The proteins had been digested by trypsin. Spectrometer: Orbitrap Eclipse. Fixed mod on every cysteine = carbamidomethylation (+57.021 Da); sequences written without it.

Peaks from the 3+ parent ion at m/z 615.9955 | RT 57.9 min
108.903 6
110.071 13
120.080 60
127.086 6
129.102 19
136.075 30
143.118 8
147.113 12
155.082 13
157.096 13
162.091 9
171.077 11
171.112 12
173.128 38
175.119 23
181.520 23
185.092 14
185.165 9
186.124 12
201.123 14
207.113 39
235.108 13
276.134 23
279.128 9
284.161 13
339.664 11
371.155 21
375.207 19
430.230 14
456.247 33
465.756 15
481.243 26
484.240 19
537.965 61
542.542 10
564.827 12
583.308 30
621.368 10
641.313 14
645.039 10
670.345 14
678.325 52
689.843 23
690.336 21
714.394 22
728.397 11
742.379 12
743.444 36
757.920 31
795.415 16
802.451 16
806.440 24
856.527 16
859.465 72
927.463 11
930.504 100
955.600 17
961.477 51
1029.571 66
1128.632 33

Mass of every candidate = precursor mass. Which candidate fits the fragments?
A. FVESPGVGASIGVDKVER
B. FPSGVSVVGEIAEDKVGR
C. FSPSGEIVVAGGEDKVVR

Answer: C
The b and y ion matches total 2 for A, 2 for B and 14 for C.

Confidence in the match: 99%
Peak labels: [(930.50, "y9"), (859.47, "y8"), (1029.57, "y10"), (537.97, "y16^3+"), (120.08, "imm(F)"), (207.11, "a2"), (1128.63, "y11"), (757.92, "y15^2+"), (583.31, "internal PSGEIV"), (806.44, "y16^2+"), (175.12, "y1"), (714.39, "y14^2+"), (371.16, "internal PSGE"), (484.24, "internal PSGEI"), (802.45, "y7"), (465.76, "y9^2+"), (185.09, "internal SP"), (430.23, "y8^2+"), (235.11, "b2"), (157.10, "internal SP-CO"), (171.11, "internal VA"), (564.83, "y11^2+"), (728.40, "y6-NH3"), (621.37, "y12^2+"), (143.12, "internal VA-CO")]